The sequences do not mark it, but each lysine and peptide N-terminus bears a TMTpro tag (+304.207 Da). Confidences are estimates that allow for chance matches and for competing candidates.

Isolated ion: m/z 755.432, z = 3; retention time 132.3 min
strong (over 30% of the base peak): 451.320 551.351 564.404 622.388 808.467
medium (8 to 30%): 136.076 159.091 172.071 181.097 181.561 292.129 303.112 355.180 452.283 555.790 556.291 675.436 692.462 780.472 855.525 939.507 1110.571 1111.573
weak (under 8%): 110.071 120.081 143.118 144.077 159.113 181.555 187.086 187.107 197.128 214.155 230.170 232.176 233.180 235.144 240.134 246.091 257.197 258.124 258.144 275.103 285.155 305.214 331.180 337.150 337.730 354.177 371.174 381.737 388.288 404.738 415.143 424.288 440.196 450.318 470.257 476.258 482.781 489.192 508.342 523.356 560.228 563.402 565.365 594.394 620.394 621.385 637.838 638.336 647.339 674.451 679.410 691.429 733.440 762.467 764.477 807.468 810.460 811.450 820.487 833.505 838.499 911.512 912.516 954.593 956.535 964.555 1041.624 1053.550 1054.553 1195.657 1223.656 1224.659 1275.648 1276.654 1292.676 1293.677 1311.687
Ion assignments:
| m/z | ion |
|---|---|
| 451.320 | y1 +K |
| 564.404 | y2 +I |
| 692.462 | y3 +Q |
| 855.525 | y4 +Y |
| 954.593 | y5 +V |
| 1041.624 | y6 +S |
| 452.283 | b1 +F |
| 551.351 | b2 +V |
| 622.388 | b3 +A |
| 808.467 | b4 +W |
| 939.507 | b5 +M |
| 1053.550 | b6 +N |
| 1110.571 | b7 +G |
| 1223.656 | b8 +L |
| 674.451 | y3-H2O |
| 675.436 | y3-NH3 |
| 838.499 | y4-NH3 |
| 1292.676 | b9-H2O |
| 424.288 | a1 |
| 523.356 | a2 |
| 594.394 | a3 |
| 780.472 | a4 |
| 911.512 | a5 |
| 1195.657 | a8 |
| 144.077 | int NG-CO |
| 159.113 | int SV-CO |
| 172.071 | int NG |
| 187.107 | int SV |
| 240.134 | int GLS-H2O |
| 246.091 | int MN |
| 258.124 | int AW |
| 258.144 | int GLS |
| 285.155 | int NGL |
| 292.129 | int YQ |
| 303.112 | int MNG |
| 489.192 | int WMNG |
| 120.081 | immonium F |
| 136.076 | immonium Y |
| 159.091 | immonium W |
| 305.214 | cleaved tag |
| 912.516 | a5 iso1 |
| 1054.553 | b6 iso1 |
| 1111.573 | b7 iso1 |
| 1224.659 | b8 iso1 |
Matches:
1) FVAWMNGLSVYQIK (confidence 99%)
Calculated monoisotopic mass: 2263.2684 Da; Protein match: Cytoplasmic dynein 1 heavy chain 1 (DYNC1H1, Q14204); Taxon: Homo sapiens; Neutral mass: 2263.274 Da; Stretches of unproven order: none

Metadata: Organism of origin: Homo sapiens. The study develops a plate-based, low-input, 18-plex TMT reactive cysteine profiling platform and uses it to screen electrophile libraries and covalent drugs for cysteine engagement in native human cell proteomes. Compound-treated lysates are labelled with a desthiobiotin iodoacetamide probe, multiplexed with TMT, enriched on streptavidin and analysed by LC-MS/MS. HEK293T lysate (10–20 µg) treated with compounds (50 µM, 1 h), DBIA probe labelling, SP3 one-pot digestion (Lys-C/trypsin), TMT 18-plex labelling, streptavidin enrichment of probe-labelled cysteine peptides, fractionation, Orbitrap Eclipse LC-MS/MS. Conditions of this sample: strain: HEK293T; material: cell lysate; extract: DBIA-labelled cysteine peptides, streptavidin enrichment. The digestion used trypsin. Fragmentation: HCD; instrument: Orbitrap Eclipse.